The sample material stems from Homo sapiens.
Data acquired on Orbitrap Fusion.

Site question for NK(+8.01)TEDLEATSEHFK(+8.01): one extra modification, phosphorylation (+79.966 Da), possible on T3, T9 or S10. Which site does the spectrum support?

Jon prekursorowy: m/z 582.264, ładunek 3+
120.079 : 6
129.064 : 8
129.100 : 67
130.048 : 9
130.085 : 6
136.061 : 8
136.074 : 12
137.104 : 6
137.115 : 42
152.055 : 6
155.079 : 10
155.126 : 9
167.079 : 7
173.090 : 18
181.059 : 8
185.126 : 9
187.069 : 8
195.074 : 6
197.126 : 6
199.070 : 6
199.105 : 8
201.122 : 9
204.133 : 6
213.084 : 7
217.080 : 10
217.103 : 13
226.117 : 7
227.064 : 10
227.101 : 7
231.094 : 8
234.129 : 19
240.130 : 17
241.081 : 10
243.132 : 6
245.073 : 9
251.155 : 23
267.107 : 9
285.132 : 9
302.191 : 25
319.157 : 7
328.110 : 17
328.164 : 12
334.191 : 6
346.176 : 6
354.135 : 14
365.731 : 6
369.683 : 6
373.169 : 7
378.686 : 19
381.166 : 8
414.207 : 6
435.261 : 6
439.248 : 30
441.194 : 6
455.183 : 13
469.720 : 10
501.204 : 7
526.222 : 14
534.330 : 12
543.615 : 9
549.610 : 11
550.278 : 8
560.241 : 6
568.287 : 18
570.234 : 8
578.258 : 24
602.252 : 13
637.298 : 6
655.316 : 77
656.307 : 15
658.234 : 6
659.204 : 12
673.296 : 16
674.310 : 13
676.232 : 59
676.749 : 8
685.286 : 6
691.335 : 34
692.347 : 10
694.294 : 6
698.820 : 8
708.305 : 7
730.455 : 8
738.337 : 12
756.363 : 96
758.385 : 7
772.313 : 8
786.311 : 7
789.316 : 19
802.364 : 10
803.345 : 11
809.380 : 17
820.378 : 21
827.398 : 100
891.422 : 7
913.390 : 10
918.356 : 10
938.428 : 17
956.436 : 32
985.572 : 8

The modification must be on T3, not on T9, to fit b5 at 676.232, y6 at 756.363 and y7 at 827.398. y5 at 655.316, y6 at 756.363 and y7 at 827.398 can be matched with the modification on T3, but not with it on S10. The site turns out to be T3: NK(+8.01)T(+79.97)EDLEATSEHFK(+8.01).

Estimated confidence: 99%
Ion assignments: y1 155.126 | y2 302.191 | y3 439.248 | y4 568.287 | y5 655.316 | y5 2+ 328.164 | y6 756.363 | y6 2+ 378.686 | y7 827.398 | y7 2+ 414.207 | y8 956.436 | b2 251.155 | b5 676.232 | b6 789.316 | b7 918.356 | y1-H2O 137.115 | y4-H2O 550.278 | y5-H2O 2+ 319.157 | y6-H2O 2+ 369.683 | y7-H2O 809.380 | y8-H2O 938.428 | y8-H2O 2+ 469.720 | y12-H3PO4 2+ 698.820 | b2-NH3 234.129 | b3-H3PO4 334.191 | b5-H3PO4 578.258 | b5-NH3 659.204 | b6-H3PO4 691.335 | b6-H3PO4 2+ 346.176 | b7-H3PO4 820.378 | b8-H3PO4 891.422 | b12-H3PO4 2+ 673.296 | AT-H2O internal 155.079 | AT internal 173.090 | SE-H2O internal 199.070 | SE internal 217.080 | ED-H2O internal 227.064 | LE internal 243.132 | ED internal 245.073 | EH internal 267.107 | HF internal 285.132 | SEH internal 354.135 | TSEH internal 455.183 | SEHF internal 501.204 | Imm-F 120.079 | b6-H3PO4 isotope 692.347